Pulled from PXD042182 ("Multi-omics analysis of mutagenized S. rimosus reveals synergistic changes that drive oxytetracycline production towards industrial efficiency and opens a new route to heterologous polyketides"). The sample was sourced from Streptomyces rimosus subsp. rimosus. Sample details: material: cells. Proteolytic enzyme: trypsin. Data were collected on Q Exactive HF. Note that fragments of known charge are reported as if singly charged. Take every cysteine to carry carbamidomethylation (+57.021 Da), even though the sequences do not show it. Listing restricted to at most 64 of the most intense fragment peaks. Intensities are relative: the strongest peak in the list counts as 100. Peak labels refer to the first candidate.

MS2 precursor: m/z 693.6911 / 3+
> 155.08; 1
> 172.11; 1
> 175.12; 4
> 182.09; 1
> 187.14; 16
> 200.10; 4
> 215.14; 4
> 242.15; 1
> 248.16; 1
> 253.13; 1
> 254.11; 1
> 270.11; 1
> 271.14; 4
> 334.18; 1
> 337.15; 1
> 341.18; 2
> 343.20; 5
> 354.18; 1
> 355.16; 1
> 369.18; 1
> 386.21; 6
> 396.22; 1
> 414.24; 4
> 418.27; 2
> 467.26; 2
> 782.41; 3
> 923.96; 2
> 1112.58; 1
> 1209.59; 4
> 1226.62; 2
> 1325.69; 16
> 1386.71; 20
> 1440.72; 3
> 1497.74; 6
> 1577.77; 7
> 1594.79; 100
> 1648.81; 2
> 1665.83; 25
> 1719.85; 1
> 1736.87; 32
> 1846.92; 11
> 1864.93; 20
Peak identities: 175.12 = y1; 386.21 = y3; 782.41 = y7; 1112.58 = y10; 1226.62 = y11; 1325.69 = y12; 1440.72 = y13; 1497.74 = y14; 1594.79 = y15; 1665.83 = y16; 1736.87 = y17; 1864.93 = y18; 215.14 = b2; 343.20 = b3; 414.24 = b4; 334.18 = y6-18^2; 1209.59 = y11-17; 1577.77 = y15-17; 1648.81 = y16-17; 1719.85 = y17-17; 1846.92 = y18-18; 923.96 = y18-18^2; 396.22 = b4-18; 467.26 = b5-18; 187.14 = a2; 155.08 = internal PG; 172.11 = internal QA-28; 200.10 = internal QA; 242.15 = internal IQ; 270.11 = internal PGD; 271.14 = internal QAA; 369.18 = internal PGDV
Assignment: TIQAAPGDVNSSRPVAEPNR
Confidence in the match: 0.99
PTMs: none
Chemical formula: C86H143N29O31
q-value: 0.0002
Precursor neutral mass: 2078.051 Da
Residues whose order the peaks leave open: T1-I2, S11-R13, P14-E17, P18-N19